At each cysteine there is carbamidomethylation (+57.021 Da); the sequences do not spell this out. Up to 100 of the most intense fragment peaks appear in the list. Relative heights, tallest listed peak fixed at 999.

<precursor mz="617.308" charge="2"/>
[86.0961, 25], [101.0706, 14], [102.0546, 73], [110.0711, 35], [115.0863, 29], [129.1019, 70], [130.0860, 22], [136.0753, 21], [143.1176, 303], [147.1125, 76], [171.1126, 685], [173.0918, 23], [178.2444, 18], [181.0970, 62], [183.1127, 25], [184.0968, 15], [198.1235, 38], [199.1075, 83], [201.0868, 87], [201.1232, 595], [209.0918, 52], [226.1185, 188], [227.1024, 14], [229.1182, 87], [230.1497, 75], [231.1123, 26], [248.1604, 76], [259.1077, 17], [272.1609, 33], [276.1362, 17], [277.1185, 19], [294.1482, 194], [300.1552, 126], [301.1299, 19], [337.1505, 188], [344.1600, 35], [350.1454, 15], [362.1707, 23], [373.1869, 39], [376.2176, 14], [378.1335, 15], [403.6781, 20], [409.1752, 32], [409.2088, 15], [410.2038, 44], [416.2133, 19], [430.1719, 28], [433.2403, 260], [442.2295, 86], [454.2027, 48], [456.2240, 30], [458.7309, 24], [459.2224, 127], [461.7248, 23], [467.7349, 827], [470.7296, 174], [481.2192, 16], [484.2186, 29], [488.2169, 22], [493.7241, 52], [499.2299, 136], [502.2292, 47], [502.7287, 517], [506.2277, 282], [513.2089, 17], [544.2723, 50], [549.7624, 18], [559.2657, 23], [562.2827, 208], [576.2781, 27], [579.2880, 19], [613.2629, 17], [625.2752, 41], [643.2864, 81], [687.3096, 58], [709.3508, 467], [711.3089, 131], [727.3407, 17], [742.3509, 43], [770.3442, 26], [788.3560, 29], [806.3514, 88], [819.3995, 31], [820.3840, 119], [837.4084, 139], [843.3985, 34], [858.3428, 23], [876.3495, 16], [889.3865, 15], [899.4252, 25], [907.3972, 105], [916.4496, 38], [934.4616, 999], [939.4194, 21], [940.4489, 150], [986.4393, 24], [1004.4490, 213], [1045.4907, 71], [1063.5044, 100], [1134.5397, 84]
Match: VAEPQFEGQTK, probability 99%
Elemental formula: C54H84N14O19 | Monoisotopic mass: 1232.6037 Da | Cleavages seen: 10 of 10 | Residues whose order the peaks leave open: none
Labelled peaks:
101.0706 → immonium Q
102.0546 → immonium E
129.1019 → y(1)-H2O
130.0860 → y(1)-NH3
143.1176 → a(2)
147.1125 → y(1)
171.1126 → b(2)
173.0918 → internal AE-CO
198.1235 → internal PQ-CO
199.1075 → internal EP-CO
201.0868 → internal AE
209.0918 → internal EP-H2O
226.1185 → internal PQ
227.1024 → internal EP
230.1497 → y(2)-H2O
248.1604 → y(2)
259.1077 → internal FE-H2O
272.1609 → a(3)
276.1362 → internal QF
277.1185 → internal FE
300.1552 → b(3)
373.1869 → internal PQF
376.2176 → y(3)
410.2038 → y(7)-H2O++
416.2133 → y(4)-NH3
433.2403 → y(4)
458.7309 → y(8)-H2O++
459.2224 → y(8)-NH3++
467.7349 → y(8)++
502.2292 → internal EPQF
544.2723 → y(5)-H2O
559.2657 → y(10)-NH3++
562.2827 → y(5)
687.3096 → internal PQFEGQ
709.3508 → y(6)
819.3995 → y(7)-H2O
820.3840 → y(7)-NH3
837.4084 → y(7)
916.4496 → y(8)-H2O
934.4616 → y(8)
1045.4907 → y(9)-H2O
1063.5044 → y(9)
1134.5397 → y(10)
Probably co-isolated: DLPTYHPDM(ox)K [z=2] - b(2) 229.1182, y(2) 294.1482, y(3) 409.1752, y(4) 506.2277, y(5) 643.2864, b(6) 727.3407, y(6) 806.3514, y(7) 907.3972, b(8) 939.4194, y(8) 1004.4490

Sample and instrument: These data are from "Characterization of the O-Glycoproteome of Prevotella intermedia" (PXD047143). This sample is of Prevotella intermedia ATCC 25611 = DSM 20706 origin. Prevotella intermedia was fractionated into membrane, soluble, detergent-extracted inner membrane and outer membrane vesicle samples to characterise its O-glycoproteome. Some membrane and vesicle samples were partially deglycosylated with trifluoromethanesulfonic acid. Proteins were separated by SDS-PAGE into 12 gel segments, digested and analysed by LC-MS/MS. Sample details: strain: ATCC 25611. Digested with trypsin. Data acquired on Orbitrap Fusion Lumos.